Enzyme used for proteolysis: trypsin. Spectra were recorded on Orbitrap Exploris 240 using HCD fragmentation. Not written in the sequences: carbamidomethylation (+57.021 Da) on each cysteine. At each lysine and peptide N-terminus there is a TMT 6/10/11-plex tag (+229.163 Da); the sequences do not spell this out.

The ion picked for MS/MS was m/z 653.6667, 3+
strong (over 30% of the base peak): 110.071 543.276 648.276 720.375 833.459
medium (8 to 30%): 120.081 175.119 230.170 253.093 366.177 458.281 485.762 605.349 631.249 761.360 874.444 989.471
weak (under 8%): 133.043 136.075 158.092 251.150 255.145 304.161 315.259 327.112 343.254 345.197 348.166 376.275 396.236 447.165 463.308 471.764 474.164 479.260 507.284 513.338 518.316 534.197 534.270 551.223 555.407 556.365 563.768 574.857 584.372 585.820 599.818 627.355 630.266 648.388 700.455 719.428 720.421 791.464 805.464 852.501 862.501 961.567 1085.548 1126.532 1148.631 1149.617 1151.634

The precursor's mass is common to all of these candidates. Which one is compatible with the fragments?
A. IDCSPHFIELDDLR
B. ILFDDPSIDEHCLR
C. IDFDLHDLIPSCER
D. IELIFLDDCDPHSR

The answer is C.

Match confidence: 0.99
Peak assignments: 175.119 = y1 | 304.161 = y2 | 551.223 = y4 | 648.276 = y5 | 761.360 = y6 | 874.444 = y7 | 989.471 = y8 | 1126.532 = y9 | 563.768 = y9 2+ | 343.254 = b1 | 458.281 = b2 | 605.349 = b3 | 720.375 = b4 | 833.459 = b5 | 485.762 = b6 2+ | 1085.548 = b7 | 543.276 = b7 2+ | 599.818 = b8 2+ | 158.092 = y1-NH3 | 447.165 = y3-NH3 | 534.197 = y4-NH3 | 630.266 = y5-H2O | 631.249 = y5-NH3 | 534.270 = b7-H2O 2+ | 315.259 = a1 | 805.464 = a5 | 251.150 = internal-LH | 253.093 = internal-HD | 366.177 = internal-DLH | 474.164 = internal-PSCE | 479.260 = internal-LHDL | 110.071 = immonium H | 120.081 = immonium F | 133.043 = immonium C(cam) | 230.170 = cleaved tag